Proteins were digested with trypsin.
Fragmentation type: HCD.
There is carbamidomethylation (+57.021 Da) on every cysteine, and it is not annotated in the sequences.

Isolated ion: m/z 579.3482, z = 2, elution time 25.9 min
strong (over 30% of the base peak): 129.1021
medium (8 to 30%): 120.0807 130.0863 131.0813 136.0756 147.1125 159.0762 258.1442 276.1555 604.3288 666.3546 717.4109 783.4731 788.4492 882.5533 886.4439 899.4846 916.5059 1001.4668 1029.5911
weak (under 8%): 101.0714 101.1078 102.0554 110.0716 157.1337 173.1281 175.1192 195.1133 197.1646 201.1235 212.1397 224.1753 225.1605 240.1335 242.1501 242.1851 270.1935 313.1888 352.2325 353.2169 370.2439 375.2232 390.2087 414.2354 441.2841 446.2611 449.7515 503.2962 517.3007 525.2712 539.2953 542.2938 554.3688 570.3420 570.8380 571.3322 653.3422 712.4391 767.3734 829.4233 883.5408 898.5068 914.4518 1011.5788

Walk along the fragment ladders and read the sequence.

Since the precursor at m/z 579.3482 has charge 2+, its neutral mass is 1156.682 Da.

The y series goes from the C-terminus, and its starting value is water plus a proton (19.018):
y1 147.1125: +128.0947 = K
y2 276.1555: +129.0430 = E
y3 375.2232: +99.0677 = V
y4 446.2611: +71.0379 = A
y5 517.3007: +71.0396 = A
y6 604.3288: +87.0281 = S
y7 717.4109: +113.0821 = L/I
y8 788.4492: +71.0383 = A
y9 916.5059: +128.0567 = Q
y10 1029.5911: +113.0852 = L/I
Remainder from the last y ion to MH+: 128.10 = K

Series: b; read from: N-terminus; start: a proton (1.007):
b2 242.1851: +241.1778 = maybe K + L/I; order not shown
b3 370.2439: +128.0588 = Q
b4 441.2841: +71.0402 = A
b5 554.3688: +113.0847 = L/I
b7 712.4391: +158.0703 = maybe A + S, or G + T; order not shown
b8 783.4731: +71.0340 = A
b9 882.5533: +99.0802 = V
b10 1011.5788: +129.0255 = E
MH+ - H2O - last b ion: 128.10 = K

The matching peptide is KLQALSAAVEK; 1156.682 Da is its calculated mass. The mass differences alone cannot distinguish L from I.

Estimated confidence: almost certain
Peak assignments:
- immonium Q, 101.0714
- a1, 101.1078
- immonium E, 102.0554
- y1-H2O, 129.1021
- y1-NH3, 130.0863
- SA-CO internal, 131.0813
- y1, 147.1125
- SA internal, 159.0762
- LS-CO internal, 173.1281
- LS internal, 201.1235
- b2-H2O, 224.1753
- b2-NH3, 225.1605
- LQ internal, 242.1501
- b2, 242.1851
- y2-H2O, 258.1442
- y2, 276.1555
- LQA internal, 313.1888
- b3-H2O, 352.2325
- b3-NH3, 353.2169
- b3, 370.2439
- y3, 375.2232
- b4, 441.2841
- y4, 446.2611
- y9-H2O 2+, 449.7515
- y5, 517.3007
- b5, 554.3688
- prec-H2O 2+, 570.3420
- prec-NH3 2+, 570.8380
- y6, 604.3288
- b7, 712.4391
- y7, 717.4109
- b8, 783.4731
- y8, 788.4492
- b9, 882.5533
- y9-H2O, 898.5068
- y9-NH3, 899.4846
- y9, 916.5059
- b10, 1011.5788
- y10, 1029.5911